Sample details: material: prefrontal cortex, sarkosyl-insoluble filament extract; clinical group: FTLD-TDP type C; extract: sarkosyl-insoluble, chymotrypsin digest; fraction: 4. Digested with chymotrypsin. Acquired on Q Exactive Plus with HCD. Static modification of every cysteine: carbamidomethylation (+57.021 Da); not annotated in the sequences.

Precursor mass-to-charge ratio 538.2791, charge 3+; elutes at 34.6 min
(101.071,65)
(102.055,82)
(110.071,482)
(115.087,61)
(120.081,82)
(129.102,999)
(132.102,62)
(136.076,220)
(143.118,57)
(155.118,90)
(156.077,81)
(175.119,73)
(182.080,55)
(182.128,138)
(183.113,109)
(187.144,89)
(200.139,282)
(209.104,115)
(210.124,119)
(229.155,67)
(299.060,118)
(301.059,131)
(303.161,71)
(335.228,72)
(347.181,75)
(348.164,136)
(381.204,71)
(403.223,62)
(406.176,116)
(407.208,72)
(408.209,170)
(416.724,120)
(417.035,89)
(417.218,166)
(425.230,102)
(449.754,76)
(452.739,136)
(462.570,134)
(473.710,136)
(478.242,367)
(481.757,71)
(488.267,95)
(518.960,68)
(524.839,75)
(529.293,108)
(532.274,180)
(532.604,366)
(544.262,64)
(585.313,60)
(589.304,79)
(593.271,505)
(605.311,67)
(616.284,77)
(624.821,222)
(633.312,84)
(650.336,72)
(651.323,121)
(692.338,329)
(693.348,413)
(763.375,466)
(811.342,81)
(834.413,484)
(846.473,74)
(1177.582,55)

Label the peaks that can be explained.
y1: 175.119
y3: 407.208
y4: 478.242
y5: 593.271
y6: 692.338
y7: 763.375
y8: 834.413
y9^2: 481.757
y12^2: 589.304
y13^2: 624.821
y14^2: 693.348
y14^3: 462.570
b7: 651.323
b2-H2O: 210.124
b3-H2O: 347.181
b3-NH3: 348.164
b7-H2O: 633.312
b8-H2O^2: 381.204
b9-H2O^2: 416.724
b9-NH3^2: 417.218
b10-NH3^2: 452.739
a1: 101.071
a2: 200.139
parent-H2O^3: 532.274
parent-NH3^3: 532.604
internal HA: 209.104
H immonium: 110.071

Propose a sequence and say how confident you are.
QVHAGSAKAAVDAMTR
Conf.: very strong, 99%